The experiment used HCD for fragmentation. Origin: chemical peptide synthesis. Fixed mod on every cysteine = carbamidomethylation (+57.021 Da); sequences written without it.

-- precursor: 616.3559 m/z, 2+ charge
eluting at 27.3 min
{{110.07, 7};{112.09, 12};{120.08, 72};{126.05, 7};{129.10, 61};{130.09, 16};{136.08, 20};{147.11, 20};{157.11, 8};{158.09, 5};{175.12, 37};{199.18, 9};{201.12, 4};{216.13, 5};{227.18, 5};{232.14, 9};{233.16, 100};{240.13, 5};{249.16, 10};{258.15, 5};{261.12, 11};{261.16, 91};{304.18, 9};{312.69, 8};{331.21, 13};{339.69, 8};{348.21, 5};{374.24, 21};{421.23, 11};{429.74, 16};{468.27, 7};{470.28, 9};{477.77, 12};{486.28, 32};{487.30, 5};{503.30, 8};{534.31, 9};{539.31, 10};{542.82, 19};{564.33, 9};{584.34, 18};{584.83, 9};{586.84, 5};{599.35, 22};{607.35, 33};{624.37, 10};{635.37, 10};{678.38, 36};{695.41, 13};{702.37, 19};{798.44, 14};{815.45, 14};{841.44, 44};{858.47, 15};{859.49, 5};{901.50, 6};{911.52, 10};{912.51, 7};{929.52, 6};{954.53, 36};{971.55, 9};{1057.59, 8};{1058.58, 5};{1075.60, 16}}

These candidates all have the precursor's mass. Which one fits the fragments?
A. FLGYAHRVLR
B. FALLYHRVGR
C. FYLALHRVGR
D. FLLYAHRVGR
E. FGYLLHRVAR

Answer: D
Matched b and y ions by option: 6 for A, 9 for B, 9 for C, 17 for D and 3 for E.

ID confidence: 0.99
Interpreted peaks: 110.07 imm H, 112.09 imm R-NH3, 120.08 imm F, 136.08 imm Y, 157.11 y1-H2O, 158.09 y1-NH3, 175.12 y1, 199.18 internal LL-CO, 227.18 internal LL, 232.14 y2, 233.16 a2, 261.16 b2, 304.18 y5-NH3 2+, 312.69 y5 2+, 331.21 y3, 339.69 y6-NH3 2+, 348.21 y6 2+, 374.24 b3, 421.23 y7-NH3 2+, 429.74 y7 2+, 470.28 y4-NH3, 477.77 y8-NH3 2+, 486.28 y8 2+, 487.30 y4, 534.31 y9-NH3 2+, 542.82 y9 2+, 607.35 p-H2O 2+, 624.37 y5, 678.38 y6-NH3, 695.41 y6, 841.44 y7-NH3, 858.47 y7, 901.50 b7, 954.53 y8-NH3, 971.55 y8, 1057.59 b9